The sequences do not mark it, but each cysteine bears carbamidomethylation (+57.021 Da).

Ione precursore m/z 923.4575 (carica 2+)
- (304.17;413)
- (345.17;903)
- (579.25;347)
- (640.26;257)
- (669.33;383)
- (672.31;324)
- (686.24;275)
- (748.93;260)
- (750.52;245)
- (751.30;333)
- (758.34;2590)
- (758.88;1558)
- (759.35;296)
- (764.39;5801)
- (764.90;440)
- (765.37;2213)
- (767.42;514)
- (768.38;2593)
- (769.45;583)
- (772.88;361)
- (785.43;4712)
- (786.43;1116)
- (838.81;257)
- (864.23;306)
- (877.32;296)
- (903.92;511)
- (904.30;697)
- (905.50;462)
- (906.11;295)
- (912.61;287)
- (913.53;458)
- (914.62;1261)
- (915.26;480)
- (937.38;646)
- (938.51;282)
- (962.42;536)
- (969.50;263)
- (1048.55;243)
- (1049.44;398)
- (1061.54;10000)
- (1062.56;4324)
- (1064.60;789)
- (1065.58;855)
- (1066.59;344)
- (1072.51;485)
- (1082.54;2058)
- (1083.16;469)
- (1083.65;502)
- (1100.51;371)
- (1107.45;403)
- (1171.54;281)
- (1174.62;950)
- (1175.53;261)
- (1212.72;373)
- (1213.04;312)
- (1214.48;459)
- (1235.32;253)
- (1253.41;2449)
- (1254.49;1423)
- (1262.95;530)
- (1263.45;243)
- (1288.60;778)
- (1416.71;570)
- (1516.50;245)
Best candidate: VAMQQNLPSLPFTDER, near certain
Monoisotopic mass: 1844.9091 Da; Error: -4.7 ppm; Backbone bonds with an ion: 8 of 15; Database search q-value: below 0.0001; Measured neutral mass: 1844.900 Da; Order not shown by the fragments: V1-M3, P8-S9, P11-D14, E15-R16
Interpreted peaks: 1061.54 y9, 764.39 y6, 785.43 b7, 1062.56 y9 iso1, 768.38 b7-NH3, 1082.54 b10, 914.62 p-H2O²⁺, 786.43 b7 iso1, 1174.62 y10, 1065.58 b10-NH3, 1064.60 b10-H2O, 1288.60 y11, 769.45 b7-NH3 iso1, 1416.71 y12, 767.42 b7-H2O, 304.17 y2, 772.88 y13²⁺, 1066.59 b10-NH3 iso1, 672.31 b6, 877.32 y7, 969.50 b9, 1175.53 y10 iso1

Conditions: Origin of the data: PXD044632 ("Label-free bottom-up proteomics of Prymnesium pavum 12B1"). The sample material stems from Prymnesium parvum. Cleaved with trypsin. Mass spectrometer Orbitrap Fusion, fragmentation CID. Low-resolution MS/MS; allow 0.5 m/z on fragment masses.